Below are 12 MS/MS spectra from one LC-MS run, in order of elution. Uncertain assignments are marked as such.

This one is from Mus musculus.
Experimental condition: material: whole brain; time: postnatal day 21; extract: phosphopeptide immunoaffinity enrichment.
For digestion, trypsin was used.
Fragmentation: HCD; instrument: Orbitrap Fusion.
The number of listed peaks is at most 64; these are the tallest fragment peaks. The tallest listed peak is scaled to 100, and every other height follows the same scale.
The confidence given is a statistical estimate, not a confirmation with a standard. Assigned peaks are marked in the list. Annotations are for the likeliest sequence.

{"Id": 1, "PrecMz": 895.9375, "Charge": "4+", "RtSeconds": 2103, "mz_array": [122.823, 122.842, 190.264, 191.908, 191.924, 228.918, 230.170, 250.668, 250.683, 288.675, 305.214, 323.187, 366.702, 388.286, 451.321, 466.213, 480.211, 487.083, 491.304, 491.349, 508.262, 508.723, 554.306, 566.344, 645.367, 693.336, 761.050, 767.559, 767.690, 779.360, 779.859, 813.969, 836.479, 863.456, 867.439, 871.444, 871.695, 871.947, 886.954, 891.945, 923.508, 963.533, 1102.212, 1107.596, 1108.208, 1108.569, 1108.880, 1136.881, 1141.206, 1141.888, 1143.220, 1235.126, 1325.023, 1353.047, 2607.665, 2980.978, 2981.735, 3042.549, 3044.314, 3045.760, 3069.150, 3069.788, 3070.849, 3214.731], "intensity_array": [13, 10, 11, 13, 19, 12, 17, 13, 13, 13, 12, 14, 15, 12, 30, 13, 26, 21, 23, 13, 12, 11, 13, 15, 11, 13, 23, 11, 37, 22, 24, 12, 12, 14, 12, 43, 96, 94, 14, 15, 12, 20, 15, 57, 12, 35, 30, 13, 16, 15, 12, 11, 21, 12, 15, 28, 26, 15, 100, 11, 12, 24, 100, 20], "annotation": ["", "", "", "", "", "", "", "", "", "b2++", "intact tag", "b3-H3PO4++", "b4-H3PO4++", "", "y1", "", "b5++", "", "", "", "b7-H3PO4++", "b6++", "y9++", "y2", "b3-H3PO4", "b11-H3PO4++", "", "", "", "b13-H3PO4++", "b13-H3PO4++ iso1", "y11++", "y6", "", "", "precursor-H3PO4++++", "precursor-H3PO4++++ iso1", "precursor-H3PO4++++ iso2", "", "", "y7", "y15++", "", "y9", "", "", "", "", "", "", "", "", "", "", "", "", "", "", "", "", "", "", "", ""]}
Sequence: [TMTpro]-RDS[Phospho]SEGPPGSEGDGGGQSK[TMTpro]PSSGGGVDK[TMTpro], strong, 85%; else [TMTpro]-RDSS[Phospho]EGPPGSEGDGGGQSK[TMTpro]PSSGGGVDK[TMTpro], very weak, 10%
Organism: Mus musculus
Measured neutral mass: 3579.721 Da
Residues the ladder does not order: R1-D2, S3-E5, P7-D13, G14-Q17, S18-K19, P20-S21, G23-V26

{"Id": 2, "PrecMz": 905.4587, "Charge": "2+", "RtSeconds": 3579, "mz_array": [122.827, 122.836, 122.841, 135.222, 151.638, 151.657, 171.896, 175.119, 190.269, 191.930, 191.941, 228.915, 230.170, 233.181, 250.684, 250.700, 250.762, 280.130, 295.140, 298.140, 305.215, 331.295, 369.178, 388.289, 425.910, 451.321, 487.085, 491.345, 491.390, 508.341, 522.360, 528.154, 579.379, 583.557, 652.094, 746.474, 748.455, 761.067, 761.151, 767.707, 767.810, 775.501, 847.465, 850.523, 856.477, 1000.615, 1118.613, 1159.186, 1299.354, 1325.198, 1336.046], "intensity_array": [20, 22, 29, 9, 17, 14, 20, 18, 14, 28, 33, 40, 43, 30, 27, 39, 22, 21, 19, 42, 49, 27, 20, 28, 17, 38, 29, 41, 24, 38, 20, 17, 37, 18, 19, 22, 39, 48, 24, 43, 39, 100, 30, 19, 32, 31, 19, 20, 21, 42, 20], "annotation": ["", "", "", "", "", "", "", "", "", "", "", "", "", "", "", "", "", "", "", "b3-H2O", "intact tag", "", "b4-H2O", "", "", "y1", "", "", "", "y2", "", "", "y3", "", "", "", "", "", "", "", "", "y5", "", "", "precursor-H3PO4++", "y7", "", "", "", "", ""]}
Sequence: [Acetyl]-ATTAQQS[Phospho]PQPVAGK[TMTpro], moderate, 65%; else [Acetyl]-AT[Phospho]TAQQSPQPVAGK[TMTpro], very weak, 10%; else [Acetyl]-ATT[Phospho]AQQSPQPVAGK[TMTpro], very weak, 10%
Organism: Mus musculus
Measured neutral mass: 1808.903 Da

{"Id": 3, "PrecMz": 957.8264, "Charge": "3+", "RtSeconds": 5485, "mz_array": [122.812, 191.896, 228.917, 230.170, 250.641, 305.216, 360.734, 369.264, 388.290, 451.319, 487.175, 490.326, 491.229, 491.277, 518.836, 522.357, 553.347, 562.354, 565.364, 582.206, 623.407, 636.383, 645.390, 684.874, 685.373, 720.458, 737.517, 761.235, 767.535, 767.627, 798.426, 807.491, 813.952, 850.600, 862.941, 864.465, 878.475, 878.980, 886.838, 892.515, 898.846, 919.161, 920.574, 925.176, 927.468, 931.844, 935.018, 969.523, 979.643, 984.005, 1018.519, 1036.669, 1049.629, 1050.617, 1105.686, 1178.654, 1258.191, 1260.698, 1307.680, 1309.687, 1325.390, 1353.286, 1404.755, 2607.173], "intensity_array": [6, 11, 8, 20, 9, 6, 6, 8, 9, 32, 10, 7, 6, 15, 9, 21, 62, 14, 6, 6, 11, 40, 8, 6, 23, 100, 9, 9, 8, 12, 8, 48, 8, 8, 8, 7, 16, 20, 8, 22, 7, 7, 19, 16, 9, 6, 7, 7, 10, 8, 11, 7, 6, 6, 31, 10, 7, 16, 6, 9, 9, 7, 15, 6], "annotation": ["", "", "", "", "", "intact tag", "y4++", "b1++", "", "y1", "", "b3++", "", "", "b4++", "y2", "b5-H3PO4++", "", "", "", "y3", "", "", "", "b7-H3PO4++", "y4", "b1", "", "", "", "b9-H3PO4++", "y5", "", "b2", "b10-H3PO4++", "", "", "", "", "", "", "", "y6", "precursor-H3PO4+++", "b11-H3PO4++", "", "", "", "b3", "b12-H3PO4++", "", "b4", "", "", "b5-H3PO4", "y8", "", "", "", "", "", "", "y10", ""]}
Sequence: [TMTpro]-K[TMTpro]LEGS[Phospho]PS[Phospho]PEEELSPTAK[TMTpro], very strong, 99%
Measured neutral mass: 2870.457 Da
Residues the ladder does not order: S5-S7, P8-E9

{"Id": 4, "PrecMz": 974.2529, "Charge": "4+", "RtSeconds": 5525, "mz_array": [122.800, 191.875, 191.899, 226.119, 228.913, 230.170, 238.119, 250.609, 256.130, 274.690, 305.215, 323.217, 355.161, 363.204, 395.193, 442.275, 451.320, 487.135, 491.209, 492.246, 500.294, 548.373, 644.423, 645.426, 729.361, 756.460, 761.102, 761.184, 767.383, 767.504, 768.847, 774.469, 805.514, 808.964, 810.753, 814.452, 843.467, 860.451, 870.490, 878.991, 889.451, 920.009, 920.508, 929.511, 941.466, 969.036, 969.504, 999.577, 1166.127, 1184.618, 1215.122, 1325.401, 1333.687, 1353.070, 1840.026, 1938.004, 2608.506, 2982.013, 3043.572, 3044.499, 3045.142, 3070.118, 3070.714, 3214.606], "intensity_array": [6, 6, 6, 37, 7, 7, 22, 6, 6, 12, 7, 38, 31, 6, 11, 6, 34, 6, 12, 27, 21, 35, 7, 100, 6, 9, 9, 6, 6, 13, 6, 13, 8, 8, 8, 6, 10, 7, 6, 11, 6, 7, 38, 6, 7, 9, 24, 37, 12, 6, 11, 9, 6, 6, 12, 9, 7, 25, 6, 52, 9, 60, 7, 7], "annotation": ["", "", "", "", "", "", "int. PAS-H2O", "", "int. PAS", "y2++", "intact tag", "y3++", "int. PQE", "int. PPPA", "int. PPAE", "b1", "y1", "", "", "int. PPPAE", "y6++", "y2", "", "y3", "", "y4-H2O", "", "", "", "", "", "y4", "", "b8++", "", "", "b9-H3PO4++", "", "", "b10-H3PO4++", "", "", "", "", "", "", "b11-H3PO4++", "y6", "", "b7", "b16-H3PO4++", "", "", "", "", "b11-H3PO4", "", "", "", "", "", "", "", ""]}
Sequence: [TMTpro]-HLEELEEK[TMTpro]S[Phospho]AT[Phospho]PPPAEPASLPQEPPK[TMTpro], strong, 85%
Organism: Mus musculus
Measured neutral mass: 3892.982 Da
Residues the ladder does not order: L2-E7, S9-L20, P21-Q22

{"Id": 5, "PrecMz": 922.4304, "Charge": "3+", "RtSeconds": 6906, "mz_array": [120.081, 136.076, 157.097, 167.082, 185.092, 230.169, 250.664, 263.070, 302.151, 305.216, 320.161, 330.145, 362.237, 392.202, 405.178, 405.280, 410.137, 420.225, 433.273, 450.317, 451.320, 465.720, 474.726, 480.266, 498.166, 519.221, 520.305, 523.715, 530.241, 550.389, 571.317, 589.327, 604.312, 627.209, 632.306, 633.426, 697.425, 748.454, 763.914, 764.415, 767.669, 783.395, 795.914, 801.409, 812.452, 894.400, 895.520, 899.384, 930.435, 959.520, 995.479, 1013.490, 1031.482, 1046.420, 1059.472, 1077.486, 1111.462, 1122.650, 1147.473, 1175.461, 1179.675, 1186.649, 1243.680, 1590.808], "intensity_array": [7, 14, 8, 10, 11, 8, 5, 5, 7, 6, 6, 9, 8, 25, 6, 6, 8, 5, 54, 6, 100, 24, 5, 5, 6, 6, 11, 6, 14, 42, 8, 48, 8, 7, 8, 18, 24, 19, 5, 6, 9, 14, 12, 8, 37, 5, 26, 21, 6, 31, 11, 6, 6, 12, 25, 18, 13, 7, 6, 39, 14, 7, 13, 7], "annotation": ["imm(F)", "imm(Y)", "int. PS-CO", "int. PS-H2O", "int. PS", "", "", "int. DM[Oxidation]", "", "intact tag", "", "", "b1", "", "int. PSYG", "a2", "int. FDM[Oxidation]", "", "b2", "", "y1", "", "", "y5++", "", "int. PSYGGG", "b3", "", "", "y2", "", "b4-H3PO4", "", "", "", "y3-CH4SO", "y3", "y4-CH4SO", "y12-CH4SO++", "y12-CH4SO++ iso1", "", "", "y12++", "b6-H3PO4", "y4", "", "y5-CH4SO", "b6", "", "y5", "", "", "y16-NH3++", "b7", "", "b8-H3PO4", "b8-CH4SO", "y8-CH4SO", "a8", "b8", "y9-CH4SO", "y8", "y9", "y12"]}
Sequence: [TMTpro]-GASS[Phospho]PDM[Oxidation]EPSYGGGLFDM[Oxidation]VK[TMTpro], very strong, 98%
Organism: Mus musculus
Measured neutral mass: 2764.269 Da
Residues the ladder does not order: S4-D6, P9-Y11, G13-L15

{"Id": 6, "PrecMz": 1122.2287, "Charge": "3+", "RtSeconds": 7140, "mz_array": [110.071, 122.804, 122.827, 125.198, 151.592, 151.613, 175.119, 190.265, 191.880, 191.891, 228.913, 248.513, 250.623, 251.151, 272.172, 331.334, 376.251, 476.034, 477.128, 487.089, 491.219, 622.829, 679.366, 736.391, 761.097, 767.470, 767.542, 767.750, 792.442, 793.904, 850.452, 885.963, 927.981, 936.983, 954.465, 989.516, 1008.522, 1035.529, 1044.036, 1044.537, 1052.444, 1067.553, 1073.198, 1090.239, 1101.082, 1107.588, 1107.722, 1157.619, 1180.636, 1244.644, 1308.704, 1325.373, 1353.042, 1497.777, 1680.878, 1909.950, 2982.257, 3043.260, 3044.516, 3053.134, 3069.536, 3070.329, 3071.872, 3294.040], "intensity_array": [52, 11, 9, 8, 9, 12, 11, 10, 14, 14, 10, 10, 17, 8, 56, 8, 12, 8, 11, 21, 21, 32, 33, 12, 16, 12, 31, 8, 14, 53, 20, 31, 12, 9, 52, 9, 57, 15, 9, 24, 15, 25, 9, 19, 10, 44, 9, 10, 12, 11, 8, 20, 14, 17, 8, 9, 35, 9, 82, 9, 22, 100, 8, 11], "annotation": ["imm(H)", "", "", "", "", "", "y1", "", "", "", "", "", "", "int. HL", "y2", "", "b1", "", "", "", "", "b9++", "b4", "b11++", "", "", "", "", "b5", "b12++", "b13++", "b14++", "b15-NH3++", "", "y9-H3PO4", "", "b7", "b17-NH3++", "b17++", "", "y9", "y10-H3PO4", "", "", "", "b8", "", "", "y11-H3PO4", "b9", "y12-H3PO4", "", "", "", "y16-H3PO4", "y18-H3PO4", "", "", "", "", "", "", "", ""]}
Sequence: [TMTpro]-ASESITDVHLNDLATSQILPSNESVS[Phospho]PR, moderate, 75%; else [TMTpro]-ASESITDVHLNDLATSQILPSNES[Phospho]VSPR, very weak, 15%; else [TMTpro]-ASESITDVHLNDLATSQILPS[Phospho]NESVSPR, very weak, 5%
Measured neutral mass: 3363.664 Da

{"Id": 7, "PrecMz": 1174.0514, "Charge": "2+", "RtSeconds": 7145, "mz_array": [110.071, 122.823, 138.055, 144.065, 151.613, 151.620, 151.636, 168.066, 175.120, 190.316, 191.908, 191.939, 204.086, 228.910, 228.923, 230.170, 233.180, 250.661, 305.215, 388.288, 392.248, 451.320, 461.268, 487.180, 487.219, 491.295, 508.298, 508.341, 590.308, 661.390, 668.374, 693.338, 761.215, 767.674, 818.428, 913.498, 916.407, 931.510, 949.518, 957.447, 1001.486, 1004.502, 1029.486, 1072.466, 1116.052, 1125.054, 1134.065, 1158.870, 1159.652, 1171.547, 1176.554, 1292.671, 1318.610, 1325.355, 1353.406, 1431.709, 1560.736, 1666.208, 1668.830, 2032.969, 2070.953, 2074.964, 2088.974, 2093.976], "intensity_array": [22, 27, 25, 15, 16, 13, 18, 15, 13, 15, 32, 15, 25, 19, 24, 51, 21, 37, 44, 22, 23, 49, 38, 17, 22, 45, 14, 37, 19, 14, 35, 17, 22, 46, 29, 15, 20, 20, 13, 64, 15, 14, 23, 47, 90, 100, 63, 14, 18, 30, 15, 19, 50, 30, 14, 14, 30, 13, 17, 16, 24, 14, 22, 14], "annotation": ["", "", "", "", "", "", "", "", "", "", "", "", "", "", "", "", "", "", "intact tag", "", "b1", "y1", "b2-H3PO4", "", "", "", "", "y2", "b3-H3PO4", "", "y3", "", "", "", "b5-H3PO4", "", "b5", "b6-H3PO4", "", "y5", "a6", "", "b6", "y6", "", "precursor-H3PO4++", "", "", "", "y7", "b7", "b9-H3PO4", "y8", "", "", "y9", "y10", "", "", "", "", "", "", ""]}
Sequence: [TMTpro]-SS[Phospho]EVEIFVDC[Carbamidomethyl]EC[Carbamidomethyl]GK[TMTpro], strong, 95%
Organism: Mus musculus
Measured neutral mass: 2346.088 Da
Residues the ladder does not order: S2-V4, C10-E11

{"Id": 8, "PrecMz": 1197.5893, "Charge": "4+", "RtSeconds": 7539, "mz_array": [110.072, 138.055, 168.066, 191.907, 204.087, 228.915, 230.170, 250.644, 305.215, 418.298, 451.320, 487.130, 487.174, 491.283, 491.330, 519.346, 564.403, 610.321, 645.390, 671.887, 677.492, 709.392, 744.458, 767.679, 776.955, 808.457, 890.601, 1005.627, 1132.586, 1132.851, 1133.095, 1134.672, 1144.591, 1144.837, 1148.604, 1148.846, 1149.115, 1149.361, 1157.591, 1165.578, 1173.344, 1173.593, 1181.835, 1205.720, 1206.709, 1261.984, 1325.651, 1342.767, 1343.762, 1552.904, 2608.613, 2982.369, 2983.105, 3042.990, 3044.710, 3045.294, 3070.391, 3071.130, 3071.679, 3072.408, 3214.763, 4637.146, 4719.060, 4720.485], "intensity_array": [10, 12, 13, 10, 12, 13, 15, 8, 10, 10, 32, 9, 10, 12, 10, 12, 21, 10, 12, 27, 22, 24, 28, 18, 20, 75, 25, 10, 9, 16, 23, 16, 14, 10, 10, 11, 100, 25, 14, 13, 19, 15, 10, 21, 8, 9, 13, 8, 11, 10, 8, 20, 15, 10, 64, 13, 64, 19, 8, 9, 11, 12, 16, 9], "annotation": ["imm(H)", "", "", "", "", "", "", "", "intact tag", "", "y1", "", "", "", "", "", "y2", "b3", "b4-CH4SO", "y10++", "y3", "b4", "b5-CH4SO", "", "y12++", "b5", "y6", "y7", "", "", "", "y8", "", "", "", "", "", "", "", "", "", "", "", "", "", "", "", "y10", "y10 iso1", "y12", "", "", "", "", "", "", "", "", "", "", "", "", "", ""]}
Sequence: [TMTpro]-M[Oxidation]ASVVPGQFDDADS[Phospho]S[Phospho]DSENK[TMTpro]ELQPIHAEDGGVLLK[TMTpro], very weak, 30%; else [TMTpro]-M[Oxidation]ASVVPGQFDDADS[Phospho]SDS[Phospho]ENK[TMTpro]ELQPIHAEDGGVLLK[TMTpro], very weak, 30%; else [TMTpro]-M[Oxidation]ASVVPGQFDDADSS[Phospho]DS[Phospho]ENK[TMTpro]ELQPIHAEDGGVLLK[TMTpro], very weak, 30%
Organism: Mus musculus
Measured neutral mass: 4786.328 Da

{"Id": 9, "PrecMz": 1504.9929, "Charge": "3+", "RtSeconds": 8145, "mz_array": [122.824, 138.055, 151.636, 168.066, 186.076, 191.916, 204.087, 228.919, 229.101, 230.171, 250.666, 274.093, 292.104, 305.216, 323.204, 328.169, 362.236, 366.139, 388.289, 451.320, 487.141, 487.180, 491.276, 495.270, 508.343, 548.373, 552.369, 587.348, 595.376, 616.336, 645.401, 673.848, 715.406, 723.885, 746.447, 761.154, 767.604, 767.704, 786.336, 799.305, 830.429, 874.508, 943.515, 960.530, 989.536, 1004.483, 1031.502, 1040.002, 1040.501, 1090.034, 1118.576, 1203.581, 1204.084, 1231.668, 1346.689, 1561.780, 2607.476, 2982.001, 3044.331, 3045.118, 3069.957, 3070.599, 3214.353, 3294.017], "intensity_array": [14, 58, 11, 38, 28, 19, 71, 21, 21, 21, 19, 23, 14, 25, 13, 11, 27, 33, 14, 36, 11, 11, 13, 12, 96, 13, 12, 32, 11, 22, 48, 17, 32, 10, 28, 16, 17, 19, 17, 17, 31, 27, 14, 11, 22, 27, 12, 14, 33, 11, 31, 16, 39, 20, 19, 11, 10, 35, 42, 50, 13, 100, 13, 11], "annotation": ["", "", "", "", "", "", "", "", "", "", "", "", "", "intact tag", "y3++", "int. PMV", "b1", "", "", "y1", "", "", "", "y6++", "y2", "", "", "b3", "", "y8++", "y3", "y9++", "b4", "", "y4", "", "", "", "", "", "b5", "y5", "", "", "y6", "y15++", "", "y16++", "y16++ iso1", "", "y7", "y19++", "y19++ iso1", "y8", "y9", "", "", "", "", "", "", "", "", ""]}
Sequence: [TMTpro]-GPQQDS[Phospho]DS[Phospho]DDGEALGGNPMVAGFQDDVDIEDQTHGK[TMTpro], strong, 90%
Organism: Mus musculus
Measured neutral mass: 4511.957 Da
Residues the ladder does not order: P2-Q3, S6-N17, P18-V20, G22-V27

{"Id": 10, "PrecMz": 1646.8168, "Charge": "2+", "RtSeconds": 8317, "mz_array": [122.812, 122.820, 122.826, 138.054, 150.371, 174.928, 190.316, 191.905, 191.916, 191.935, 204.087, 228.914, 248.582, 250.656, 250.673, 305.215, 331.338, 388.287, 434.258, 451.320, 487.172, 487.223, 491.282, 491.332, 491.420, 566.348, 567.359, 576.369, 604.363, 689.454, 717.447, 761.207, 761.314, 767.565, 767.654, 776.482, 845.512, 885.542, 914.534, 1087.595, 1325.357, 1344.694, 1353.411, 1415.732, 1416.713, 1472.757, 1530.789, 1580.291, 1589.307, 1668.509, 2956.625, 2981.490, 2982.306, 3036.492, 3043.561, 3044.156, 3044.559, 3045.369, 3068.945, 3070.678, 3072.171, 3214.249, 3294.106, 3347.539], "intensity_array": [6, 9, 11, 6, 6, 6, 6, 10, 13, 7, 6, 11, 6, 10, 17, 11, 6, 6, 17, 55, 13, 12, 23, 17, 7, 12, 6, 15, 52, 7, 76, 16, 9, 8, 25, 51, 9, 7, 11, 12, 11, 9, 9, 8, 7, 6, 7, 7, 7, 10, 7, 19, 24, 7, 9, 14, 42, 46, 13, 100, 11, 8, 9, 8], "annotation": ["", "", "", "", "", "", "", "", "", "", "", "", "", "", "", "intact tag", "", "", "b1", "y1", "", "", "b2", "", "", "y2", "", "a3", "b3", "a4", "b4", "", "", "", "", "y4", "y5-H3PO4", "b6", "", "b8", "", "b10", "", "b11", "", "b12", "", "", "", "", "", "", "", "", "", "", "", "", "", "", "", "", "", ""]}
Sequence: [TMTpro]-EGLLPASDQEAGGPSDIFSSSS[Phospho]PLDK[TMTpro], strong, 90%
Organism: Mus musculus
Measured neutral mass: 3291.619 Da
Residues the ladder does not order: P5-A6, S7-D8, Q9-E10, G13-S22, P23-L24

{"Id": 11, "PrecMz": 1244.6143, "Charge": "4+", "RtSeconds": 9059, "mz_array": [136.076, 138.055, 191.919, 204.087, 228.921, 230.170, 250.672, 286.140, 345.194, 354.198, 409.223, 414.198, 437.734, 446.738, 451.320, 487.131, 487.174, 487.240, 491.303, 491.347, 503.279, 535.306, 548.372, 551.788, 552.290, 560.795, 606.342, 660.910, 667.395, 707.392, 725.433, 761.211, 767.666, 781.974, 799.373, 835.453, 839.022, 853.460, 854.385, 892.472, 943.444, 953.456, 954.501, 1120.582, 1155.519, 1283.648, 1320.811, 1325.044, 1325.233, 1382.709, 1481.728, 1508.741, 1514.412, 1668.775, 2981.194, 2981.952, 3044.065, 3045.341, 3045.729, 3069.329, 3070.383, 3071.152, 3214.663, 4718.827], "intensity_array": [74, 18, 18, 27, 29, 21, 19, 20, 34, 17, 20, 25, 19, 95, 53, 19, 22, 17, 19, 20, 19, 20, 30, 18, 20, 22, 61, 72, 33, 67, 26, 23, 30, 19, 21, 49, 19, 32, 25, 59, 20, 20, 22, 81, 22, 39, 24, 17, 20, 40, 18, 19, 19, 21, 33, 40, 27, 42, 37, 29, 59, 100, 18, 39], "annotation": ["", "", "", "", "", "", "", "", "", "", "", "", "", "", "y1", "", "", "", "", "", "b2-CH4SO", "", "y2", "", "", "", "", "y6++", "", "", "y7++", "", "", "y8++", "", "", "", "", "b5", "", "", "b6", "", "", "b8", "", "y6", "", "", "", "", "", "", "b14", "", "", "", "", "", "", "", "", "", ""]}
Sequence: [TMTpro]-M[Oxidation]DTGEVSDIGSQGAPIVLS[Phospho]DS[Phospho]EEEEMIILEPEK[TMTpro]NPK[TMTpro], strong, 85%
Organism: Mus musculus
Measured neutral mass: 4974.428 Da
Residues the ladder does not order: M1-E5, S7-D8, I9-A14, P15-I28, P31-N34

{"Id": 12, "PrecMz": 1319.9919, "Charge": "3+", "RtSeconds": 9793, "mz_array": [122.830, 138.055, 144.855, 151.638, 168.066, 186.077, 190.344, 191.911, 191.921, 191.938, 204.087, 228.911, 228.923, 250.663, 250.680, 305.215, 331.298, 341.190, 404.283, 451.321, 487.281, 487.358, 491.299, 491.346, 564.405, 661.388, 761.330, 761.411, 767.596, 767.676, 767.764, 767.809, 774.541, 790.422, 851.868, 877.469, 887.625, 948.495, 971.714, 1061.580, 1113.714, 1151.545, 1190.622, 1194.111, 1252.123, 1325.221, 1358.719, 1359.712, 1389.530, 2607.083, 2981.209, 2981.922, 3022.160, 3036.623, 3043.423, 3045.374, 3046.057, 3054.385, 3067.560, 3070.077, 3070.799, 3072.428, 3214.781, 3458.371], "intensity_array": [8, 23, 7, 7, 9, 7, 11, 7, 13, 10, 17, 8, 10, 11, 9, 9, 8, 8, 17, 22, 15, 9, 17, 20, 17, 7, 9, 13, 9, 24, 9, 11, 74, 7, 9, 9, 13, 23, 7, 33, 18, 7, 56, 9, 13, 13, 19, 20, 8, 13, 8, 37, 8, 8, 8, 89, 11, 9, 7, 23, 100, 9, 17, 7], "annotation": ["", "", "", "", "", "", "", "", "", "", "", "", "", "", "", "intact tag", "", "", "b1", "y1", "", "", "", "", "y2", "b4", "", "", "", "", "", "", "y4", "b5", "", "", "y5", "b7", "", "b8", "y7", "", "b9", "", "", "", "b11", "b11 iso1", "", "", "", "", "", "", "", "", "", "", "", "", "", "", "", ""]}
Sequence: [TMTpro]-VAGEESALEPAPPSGSS[Phospho]PQC[Carbamidomethyl]LGDGS[Phospho]PELPLLK[TMTpro], very weak, 35%; else [TMTpro]-VAGEESALEPAPPSGS[Phospho]S[Phospho]PQC[Carbamidomethyl]LGDGSPELPLLK[TMTpro], very weak, 15%; else [TMTpro]-VAGEESALEPAPPS[Phospho]GSS[Phospho]PQC[Carbamidomethyl]LGDGSPELPLLK[TMTpro], very weak, 15%; else [TMTpro]-VAGEESALEPAPPS[Phospho]GSSPQC[Carbamidomethyl]LGDGS[Phospho]PELPLLK[TMTpro], very weak, 10%
Measured neutral mass: 3956.954 Da